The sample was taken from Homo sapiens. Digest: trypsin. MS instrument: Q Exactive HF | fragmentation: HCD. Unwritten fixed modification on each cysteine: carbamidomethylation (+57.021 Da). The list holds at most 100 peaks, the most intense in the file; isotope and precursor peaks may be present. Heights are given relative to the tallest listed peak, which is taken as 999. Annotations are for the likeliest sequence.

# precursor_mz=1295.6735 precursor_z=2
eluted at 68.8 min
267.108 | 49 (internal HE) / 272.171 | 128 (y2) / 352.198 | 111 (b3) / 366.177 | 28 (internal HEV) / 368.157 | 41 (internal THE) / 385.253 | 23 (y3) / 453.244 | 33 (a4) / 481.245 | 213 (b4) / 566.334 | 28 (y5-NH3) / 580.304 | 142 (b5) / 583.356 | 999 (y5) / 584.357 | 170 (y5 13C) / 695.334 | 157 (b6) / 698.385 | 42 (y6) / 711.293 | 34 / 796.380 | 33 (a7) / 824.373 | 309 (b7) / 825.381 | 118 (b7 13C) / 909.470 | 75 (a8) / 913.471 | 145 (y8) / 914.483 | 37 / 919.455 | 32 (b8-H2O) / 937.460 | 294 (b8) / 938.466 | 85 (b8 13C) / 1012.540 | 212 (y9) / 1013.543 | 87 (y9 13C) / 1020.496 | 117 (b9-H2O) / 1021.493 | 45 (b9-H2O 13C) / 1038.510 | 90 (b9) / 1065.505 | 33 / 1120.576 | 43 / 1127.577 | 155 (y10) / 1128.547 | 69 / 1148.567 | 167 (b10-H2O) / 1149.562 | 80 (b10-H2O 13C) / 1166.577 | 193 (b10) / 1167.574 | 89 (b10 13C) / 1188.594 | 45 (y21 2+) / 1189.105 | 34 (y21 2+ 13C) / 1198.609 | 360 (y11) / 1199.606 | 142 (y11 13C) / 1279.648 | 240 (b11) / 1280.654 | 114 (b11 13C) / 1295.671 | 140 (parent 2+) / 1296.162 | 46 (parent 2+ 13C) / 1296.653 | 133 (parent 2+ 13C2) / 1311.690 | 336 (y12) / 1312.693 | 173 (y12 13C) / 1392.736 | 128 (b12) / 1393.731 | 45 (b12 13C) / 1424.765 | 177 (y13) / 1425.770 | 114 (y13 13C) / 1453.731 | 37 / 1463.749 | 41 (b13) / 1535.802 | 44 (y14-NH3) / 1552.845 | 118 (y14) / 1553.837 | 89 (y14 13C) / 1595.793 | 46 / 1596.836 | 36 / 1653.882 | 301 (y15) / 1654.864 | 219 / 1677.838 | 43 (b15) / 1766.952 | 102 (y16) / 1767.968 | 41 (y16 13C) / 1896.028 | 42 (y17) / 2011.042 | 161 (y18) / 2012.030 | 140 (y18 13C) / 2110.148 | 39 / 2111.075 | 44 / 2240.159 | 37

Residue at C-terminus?
It is arginine (R).

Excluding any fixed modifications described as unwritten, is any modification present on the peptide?
No, none.

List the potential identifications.
1) ITHEVDELTQIIADVSQDPTLPR, probability 99%

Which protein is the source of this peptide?
DNA-directed RNA polymerase II subunit RPB9 (POLR2I, P36954), residues 58 to 80.